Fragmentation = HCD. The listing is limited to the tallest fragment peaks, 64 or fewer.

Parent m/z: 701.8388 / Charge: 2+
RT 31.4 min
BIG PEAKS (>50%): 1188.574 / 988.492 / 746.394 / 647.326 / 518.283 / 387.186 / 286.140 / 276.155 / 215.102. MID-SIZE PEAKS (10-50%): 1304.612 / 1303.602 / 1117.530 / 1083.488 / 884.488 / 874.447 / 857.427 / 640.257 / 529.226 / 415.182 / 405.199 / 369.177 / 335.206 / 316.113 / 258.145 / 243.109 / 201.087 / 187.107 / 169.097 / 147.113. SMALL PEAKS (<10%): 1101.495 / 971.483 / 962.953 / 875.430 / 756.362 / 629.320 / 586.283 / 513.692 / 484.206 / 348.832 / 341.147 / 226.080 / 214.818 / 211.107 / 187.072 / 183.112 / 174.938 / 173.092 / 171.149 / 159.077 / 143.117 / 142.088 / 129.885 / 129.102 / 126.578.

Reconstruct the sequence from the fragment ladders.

Precursor: m/z 701.8388; charge: 2+; neutral mass: 1401.663 Da.

From a start of water plus a proton (19.018), the y ions read from the C-terminal end:
y1 147.113: +128.095 = K
y2 276.155: +129.042 = E
y3 405.199: +129.044 = E
y4 518.283: +113.084 = L/I
y5 647.326: +129.043 = E
y6 746.394: +99.068 = V
y7 874.447: +128.053 = Q
y8 988.492: +114.045 = N
y9 1117.530: +129.038 = E
y10 1188.574: +71.044 = A
y11 1303.602: +115.028 = D
Whole peptide (MH+) minus the last y ion: 99.07 = V

b fragments, read from the N-terminus, starting with one proton (1.007):
b2 215.102: +214.095 = a gap that could be D + V
b3 286.140: +71.038 = A
b4 415.182: +129.042 = E
b5 529.226: +114.044 = N

The matching sequence is VDAENQVELEEK, which has a calculated mass of 1401.662 Da. The steps do not tell L from I, so the letters chosen there are not shown by the ladders.

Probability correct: 99%
Annotated peaks: 746.39 -> y6; 215.10 -> b2; 647.33 -> y5; 988.49 -> y8; 518.28 -> y4; 276.16 -> y2; 1188.57 -> y10; 387.19 -> y3-H2O; 286.14 -> b3; 187.11 -> a2; 258.15 -> a3; 874.45 -> y7; 1117.53 -> y9; 857.43 -> y7-NH3; 201.09 -> internal-AE; 405.20 -> y3; 640.26 -> b6-NH3; 1304.61 -> y11 13C; 1303.60 -> y11; 147.11 -> y1; 243.11 -> internal-NQ; 415.18 -> b4; 529.23 -> b5; 316.11 -> internal-DAE; 173.09 -> internal-AE-CO; 629.32 -> y5-H2O; 586.28 -> y10-NH3²⁺; 129.10 -> y1-H2O; 159.08 -> internal-DA-CO; 187.07 -> internal-DA